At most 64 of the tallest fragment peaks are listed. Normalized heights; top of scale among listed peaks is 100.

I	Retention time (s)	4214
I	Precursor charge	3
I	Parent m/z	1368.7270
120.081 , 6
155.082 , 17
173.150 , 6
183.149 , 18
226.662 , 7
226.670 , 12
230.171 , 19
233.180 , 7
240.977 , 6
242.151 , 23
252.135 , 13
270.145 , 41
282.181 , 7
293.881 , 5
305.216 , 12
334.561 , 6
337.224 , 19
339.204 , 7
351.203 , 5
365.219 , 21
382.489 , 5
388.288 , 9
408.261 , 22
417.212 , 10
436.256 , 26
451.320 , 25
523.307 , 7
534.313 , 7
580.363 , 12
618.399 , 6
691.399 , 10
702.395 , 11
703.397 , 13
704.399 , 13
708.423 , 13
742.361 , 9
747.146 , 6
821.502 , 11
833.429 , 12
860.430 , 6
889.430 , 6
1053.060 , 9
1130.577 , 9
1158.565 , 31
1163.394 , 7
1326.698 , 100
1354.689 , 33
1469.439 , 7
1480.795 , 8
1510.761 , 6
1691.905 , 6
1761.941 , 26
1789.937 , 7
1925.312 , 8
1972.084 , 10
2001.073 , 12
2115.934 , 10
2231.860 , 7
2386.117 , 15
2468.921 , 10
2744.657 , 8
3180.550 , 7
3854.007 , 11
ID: (+42.01)-AGVFPYRGPGNPVPGPLAPLPDYMSEEK(+304.21)LQEK(+304.21)
Match confidence: 90%
Elemental formula: C176[13C]14H293N41[15N]4O53S
Precursor mass error: -2.3 ppm
Matched intensity: 56%
Cleavages seen: 11 of 31
Species: Homo sapiens
Observed mass: 4103.159 Da
Residues the ladder does not order: A1-V3, P5-R7, G8-N11, P12-V13, P14-A18, P19-L20, P21-K28
Peak assignments: 1326.698 = a13; 270.145 = b3; 1354.689 = b13; 1158.565 = b11; 1761.941 = a18; 436.256 = int. PGPLA; 451.320 = y1; 242.151 = a3; 365.219 = int. PGPL; 708.423 = y3; 252.135 = b3-H2O; 305.216 = cleaved tag; 580.363 = y2; 833.429 = b7; 821.502 = y4; 691.399 = y3-NH3; 417.212 = b4; 1130.577 = a11; 1053.060 = y12^2; 1789.937 = b18; 339.204 = int. GPLA; 282.181 = int. PLA; 120.081 = immonium F; 618.399 = y5-H2O^2; 351.203 = int. PVPG

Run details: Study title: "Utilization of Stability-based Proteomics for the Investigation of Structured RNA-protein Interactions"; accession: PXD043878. Organism of origin: Homo sapiens. Conditions of this sample: strain: LNCaP; material: nuclear lysate. Digestion enzyme: trypsin. How were the spectra acquired? On Orbitrap Exploris 480, using HCD.